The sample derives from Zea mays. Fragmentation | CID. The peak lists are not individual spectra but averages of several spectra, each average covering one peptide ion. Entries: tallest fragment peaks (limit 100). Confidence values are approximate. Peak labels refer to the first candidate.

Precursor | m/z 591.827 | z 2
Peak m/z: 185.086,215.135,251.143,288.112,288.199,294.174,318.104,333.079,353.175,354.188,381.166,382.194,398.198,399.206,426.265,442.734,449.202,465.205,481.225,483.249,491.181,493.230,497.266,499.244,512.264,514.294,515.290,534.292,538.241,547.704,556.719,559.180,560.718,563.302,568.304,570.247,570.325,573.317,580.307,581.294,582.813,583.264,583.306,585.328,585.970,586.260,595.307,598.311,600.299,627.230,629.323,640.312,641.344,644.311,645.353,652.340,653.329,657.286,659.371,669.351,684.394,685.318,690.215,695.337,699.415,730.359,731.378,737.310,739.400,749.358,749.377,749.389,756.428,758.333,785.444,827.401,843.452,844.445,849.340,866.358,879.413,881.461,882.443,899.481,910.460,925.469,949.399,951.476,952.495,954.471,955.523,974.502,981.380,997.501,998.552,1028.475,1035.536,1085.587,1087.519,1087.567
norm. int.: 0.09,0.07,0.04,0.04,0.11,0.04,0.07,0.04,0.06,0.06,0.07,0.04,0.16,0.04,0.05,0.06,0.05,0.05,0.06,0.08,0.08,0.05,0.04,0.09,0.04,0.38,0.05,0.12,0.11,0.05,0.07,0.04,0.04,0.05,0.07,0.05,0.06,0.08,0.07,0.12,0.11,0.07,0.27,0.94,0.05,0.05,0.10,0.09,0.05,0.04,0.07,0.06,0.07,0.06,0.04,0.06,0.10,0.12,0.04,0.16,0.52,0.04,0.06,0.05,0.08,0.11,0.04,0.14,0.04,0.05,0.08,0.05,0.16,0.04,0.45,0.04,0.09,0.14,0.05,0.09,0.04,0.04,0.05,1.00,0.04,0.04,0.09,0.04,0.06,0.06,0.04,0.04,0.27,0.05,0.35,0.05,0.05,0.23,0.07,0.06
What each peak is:
  288.199 y2 +LR
  514.294 y4 +PE
  585.328 y5 +A
  684.394 y6 +V
  785.444 y7 +T
  899.481 y8 +N
  998.552 y9 +V
  1085.587 y10 +S
  398.198 b4
  499.244 b5 +T
  598.311 b6 +V
  669.351 b7 +A
  497.266 y4-17
  568.304 y5-17
  534.292 y10-18^2
  580.307 b6-18
  749.377 b8-17
  570.325 a6
  641.344 a7
  582.813 precursor-18^2
  583.306 precursor-17^2
  399.206 b4 13C
  515.290 y4 13C
Suggested sequence: PSVNTVAPELR
Confidence in the match: 99%
Modifications: none | Calculated mass: 1181.6404 Da | Matched intensity: 52% | Bonds covered: 8 of 10 | Order taken from the database: P8-E9, L10-R11